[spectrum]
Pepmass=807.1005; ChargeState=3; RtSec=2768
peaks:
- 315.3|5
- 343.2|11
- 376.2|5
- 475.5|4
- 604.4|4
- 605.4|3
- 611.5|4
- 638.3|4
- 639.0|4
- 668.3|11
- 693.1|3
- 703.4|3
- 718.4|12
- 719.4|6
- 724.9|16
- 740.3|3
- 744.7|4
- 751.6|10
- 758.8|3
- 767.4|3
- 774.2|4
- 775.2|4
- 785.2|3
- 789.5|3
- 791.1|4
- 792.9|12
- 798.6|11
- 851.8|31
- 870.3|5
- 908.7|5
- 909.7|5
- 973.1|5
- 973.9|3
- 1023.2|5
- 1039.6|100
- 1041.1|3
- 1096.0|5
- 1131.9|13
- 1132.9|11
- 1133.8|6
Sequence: [+229.1629]-LPYDVTPEQALAHEEVK[+229.1629] with a sodium ion in place of a proton (+21.982 Da); the site is not settled (40%) / another sequence or form (60%)
Precursor neutral mass: 2418.280 Da
Fragment assignments:
851.8	y13(2+)
792.9	y12-H2O(2+)
718.4	b4
343.2	b1
751.6	y11(2+)
719.4	b4 M+1
376.2	y1
973.1	b15(2+)
870.3	y5
315.3	a1
475.5	y2
604.4	y3

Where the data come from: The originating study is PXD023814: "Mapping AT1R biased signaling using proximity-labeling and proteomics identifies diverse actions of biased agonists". Sampled organism(s): Homo sapiens. Digestion protease: trypsin. Fragmentation used: CID. Low-resolution MS/MS; allow 0.5 m/z on fragment masses.